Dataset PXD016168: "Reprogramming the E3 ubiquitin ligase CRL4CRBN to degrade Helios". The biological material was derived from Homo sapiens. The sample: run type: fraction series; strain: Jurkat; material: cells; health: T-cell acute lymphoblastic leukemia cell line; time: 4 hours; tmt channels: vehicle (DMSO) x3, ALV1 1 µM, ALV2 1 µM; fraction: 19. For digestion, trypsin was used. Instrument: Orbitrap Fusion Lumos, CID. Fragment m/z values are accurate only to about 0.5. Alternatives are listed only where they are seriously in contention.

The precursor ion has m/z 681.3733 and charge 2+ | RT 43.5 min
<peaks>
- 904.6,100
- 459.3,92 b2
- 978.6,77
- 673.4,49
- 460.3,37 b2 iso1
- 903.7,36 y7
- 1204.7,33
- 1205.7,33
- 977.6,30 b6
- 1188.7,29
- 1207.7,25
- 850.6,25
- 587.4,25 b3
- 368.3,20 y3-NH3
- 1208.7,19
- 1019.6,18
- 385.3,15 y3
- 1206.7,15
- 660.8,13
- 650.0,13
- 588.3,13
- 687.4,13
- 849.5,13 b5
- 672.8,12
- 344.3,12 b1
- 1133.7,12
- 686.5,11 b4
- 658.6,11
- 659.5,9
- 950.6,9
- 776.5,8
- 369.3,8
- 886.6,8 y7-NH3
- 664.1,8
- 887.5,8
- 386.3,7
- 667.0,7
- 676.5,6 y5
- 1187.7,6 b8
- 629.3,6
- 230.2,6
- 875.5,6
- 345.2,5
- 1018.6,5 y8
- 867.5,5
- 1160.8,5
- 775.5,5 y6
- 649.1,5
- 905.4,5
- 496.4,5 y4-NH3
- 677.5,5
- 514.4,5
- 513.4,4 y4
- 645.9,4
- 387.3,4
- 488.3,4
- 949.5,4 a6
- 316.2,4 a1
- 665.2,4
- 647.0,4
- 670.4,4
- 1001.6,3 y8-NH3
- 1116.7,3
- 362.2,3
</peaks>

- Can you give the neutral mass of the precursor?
  Computed: 1360.732 Da. Method: (m/z − 1.00728) × 2.

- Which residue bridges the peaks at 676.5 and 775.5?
  Observed difference: 99.0. Matching residue: valine (V). Residue mass: 99.1.

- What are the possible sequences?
  (+229.16)-NDQVYQPLR (prob. 99%)

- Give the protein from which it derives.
  T-cell surface glycoprotein CD3 delta chain (CD3D, P04234), residues 145 to 153.

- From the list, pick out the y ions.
  y3, y4, y5, y6, y7 and y8.

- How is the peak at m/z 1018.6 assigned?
  The signal at m/z 1018.6 corresponds to y8, namely the last 8 residues (DQVYQPLR), charge 1+.